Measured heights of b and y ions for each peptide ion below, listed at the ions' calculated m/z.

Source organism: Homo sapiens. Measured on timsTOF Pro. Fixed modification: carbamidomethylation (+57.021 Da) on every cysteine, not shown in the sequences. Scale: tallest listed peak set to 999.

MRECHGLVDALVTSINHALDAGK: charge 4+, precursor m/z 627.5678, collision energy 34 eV
138.089 53 y3(2+)
204.134 315 y2
275.171 407 y3
288.149 49 b2
356.193 402 y7(2+)
357.644 679 b5(2+)
386.155 882 b6(2+)
390.198 534 y4
413.214 519 y8(2+)
417.191 102 b3
442.697 659 b7(2+)
469.756 301 y9(2+)
492.231 301 b8(2+)
503.282 267 y5
513.272 402 y10(2+)
549.745 999 b9(2+)
563.796 116 y11(2+)
574.320 441 y6
577.222 582 b4
585.263 999 b10(2+)
613.330 233 y12(2+)
641.805 247 b11(2+)
691.339 553 b12(2+)
711.378 344 y7
714.281 286 b5
741.863 291 b13(2+)
762.904 271 y15(2+)
771.302 364 b6
785.379 247 b14(2+)
812.439 247 y16(2+)
825.421 204 y8
884.387 296 b7
898.943 233 b16(2+)
938.505 247 y9
983.455 247 b8
1025.537 271 y10
1059.533 58 b19(2+)
1098.482 141 b9
1110.557 107 y21(2+)
1126.585 184 y11
1225.654 213 y12
1282.603 247 b11
1381.672 49 b12
1409.775 209 y14

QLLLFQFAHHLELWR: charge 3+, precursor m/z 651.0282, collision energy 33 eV
355.234 402 b3
361.198 543 y2
427.238 662 y6(2+)
474.282 695 y3
495.767 999 y7(2+)
603.325 717 y4
604.820 966 y9(2+)
668.849 293 y10(2+)
674.880 630 b11(2+)
716.409 521 y5
739.401 119 b12(2+)
742.383 825 y11(2+)
798.925 369 y12(2+)
853.468 109 y6
855.467 717 y13(2+)
912.009 739 y14(2+)
990.527 500 y7
1061.564 119 y8
1098.609 141 b9
1208.632 109 y9

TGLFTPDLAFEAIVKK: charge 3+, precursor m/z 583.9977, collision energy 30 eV
272.160 350 b3
275.208 454 y2
374.276 331 y3
417.758 370 y7(2+)
419.229 772 b4
453.276 350 y8(2+)
487.360 279 y4
509.818 558 y9(2+)
520.277 357 b5
558.397 519 y5
615.858 999 y11(2+)
617.329 208 b6
666.382 707 y12(2+)
687.440 480 y6
732.356 402 b7
739.916 350 y13(2+)
796.458 292 y14(2+)
824.969 65 y15(2+)
834.508 305 y7
845.440 266 b8
905.545 467 y8
916.477 227 b9
1018.630 65 y9
1063.546 149 b10
1133.656 266 y10
1192.589 272 b11
1230.709 143 y11

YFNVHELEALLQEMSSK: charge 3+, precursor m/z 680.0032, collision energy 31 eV
311.139 425 b2
321.177 510 y3
355.163 670 y6(2+)
411.705 978 y7(2+)
425.182 797 b3
452.217 999 y4
452.222 574 b7(2+)
516.743 659 b8(2+)
552.261 595 b9(2+)
581.260 436 y5
608.803 330 b10(2+)
661.309 106 b5
665.346 287 b11(2+)
689.350 531 y12(2+)
709.319 946 y6
757.880 797 y13(2+)
790.352 393 b6
793.896 744 b13(2+)
807.414 266 y14(2+)
822.403 425 y7
864.435 330 y15(2+)
903.436 117 b7
935.487 606 y8
937.969 244 y16(2+)
1006.524 106 y9
1032.479 383 b8
1103.516 627 b9
1135.566 255 y10
1216.600 223 b10

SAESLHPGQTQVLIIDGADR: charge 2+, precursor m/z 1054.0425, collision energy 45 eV
361.183 999 y3
375.151 339 b4
418.204 406 y4
488.235 169 b5
533.231 830 y5
625.294 728 b6
646.315 508 y6
759.400 593 y7
779.368 931 b8
872.484 474 y8
907.427 457 b9

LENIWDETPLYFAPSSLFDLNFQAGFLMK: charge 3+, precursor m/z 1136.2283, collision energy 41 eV
357.177 383 b3
391.237 329 y3
538.306 794 y4
595.327 506 y5
666.364 835 y6
771.367 999 b6
794.423 137 y7
1001.457 561 b8
1283.645 383 y11
1469.212 329 y25(2+)

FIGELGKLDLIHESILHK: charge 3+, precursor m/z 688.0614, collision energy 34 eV
261.160 483 b2
318.181 381 b3
397.256 474 y3
432.240 449 y7(2+)
510.340 212 y4
560.308 186 b5
597.372 85 y5
659.380 85 y11(2+)
668.885 364 b12(2+)
723.427 186 y12(2+)
726.414 93 y6
733.406 102 b13(2+)
751.938 347 y13(2+)
808.480 423 y14(2+)
858.508 279 b8
863.473 110 y7
890.006 347 b16(2+)
901.512 999 y16(2+)
958.054 381 y17(2+)
958.536 415 b17(2+)
973.535 423 b9
976.557 237 y8
1089.641 186 y9
1204.668 178 y10